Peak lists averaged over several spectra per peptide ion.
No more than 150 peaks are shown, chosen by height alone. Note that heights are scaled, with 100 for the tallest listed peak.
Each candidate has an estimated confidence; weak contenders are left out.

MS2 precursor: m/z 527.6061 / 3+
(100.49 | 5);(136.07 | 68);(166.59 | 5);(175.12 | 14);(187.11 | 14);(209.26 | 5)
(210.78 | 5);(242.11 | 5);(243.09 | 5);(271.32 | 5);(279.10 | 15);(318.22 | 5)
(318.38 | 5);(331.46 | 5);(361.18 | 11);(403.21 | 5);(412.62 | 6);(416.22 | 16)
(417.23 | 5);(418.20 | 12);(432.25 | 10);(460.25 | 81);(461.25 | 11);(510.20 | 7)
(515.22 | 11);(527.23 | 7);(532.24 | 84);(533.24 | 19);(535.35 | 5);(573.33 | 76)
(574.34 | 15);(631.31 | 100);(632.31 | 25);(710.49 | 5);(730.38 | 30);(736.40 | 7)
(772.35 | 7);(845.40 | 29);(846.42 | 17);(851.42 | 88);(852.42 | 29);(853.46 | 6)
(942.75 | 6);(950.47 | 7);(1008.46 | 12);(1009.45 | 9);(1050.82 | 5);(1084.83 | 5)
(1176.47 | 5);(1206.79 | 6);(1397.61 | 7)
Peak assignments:
ion	m/z
y1	175.12
y3	418.20
y4	532.24
y5	631.31
y6	730.38
y7	845.40
y8	1008.46
b2	361.18
b3	460.25
b4	573.33
b5	736.40
b6	851.42
y4-17	515.22
a3	432.25
internal YD	279.10
immonium Y	136.07
b3 M+1	461.25
y4 M+1	533.24
b4 M+1	574.34
y5 M+1	632.31
y7 M+1	846.42
b6 M+1	852.42
Candidate sequences:
  [iTRAQ4plex]-DTVIYDVVNNER 0.99
Modifications: an iTRAQ 4-plex tag on the N-terminus; Chemical formula: C65[13C]3H109N18[15N]O24; Monoisotopic mass: 1579.7964 Da

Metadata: The sample originates from Plasmodium falciparum. The peptide ions were fragmented by HCD.